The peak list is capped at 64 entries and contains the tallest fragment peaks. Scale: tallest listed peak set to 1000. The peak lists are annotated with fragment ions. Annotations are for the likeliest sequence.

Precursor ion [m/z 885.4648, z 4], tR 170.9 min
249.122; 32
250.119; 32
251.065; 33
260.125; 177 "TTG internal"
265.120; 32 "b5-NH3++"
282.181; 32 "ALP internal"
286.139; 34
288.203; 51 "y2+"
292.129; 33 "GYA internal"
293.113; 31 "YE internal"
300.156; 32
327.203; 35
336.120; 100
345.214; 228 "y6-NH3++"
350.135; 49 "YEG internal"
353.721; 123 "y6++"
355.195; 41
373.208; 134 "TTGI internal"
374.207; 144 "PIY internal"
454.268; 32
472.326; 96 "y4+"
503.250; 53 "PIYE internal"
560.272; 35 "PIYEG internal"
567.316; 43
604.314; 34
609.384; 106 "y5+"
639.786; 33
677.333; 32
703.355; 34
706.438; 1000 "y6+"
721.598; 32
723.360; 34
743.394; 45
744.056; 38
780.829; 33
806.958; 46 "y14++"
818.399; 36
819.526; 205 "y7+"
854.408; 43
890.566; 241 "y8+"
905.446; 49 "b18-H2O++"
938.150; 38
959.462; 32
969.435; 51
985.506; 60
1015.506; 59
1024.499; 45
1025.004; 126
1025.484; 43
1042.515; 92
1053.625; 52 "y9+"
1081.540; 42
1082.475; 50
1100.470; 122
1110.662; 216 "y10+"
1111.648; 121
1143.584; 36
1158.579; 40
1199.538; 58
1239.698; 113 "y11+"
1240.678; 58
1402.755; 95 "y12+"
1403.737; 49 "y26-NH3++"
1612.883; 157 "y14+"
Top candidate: (carb)-SGRTTGIVMDSGDGVTHIVPIYEGYALPHAILR - good, 90%
Modified residues: carbamylation on the N-terminus | Molecular formula: C156H248N44O48S | Error: +7.4 ppm | Share of listed intensity explained: 65% | Taxon: Homo sapiens

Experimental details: The sample material stems from Homo sapiens. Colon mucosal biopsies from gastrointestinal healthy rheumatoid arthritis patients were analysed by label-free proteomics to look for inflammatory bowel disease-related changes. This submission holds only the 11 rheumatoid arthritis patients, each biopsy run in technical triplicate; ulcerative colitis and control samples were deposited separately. Sample details: material: colon mucosa biopsy; clinical group: rheumatoid arthritis, gastrointestinal healthy; method: label-free LC-MS/MS, Q Exactive Plus, positive DDA. The peptide ions were fragmented by HCD.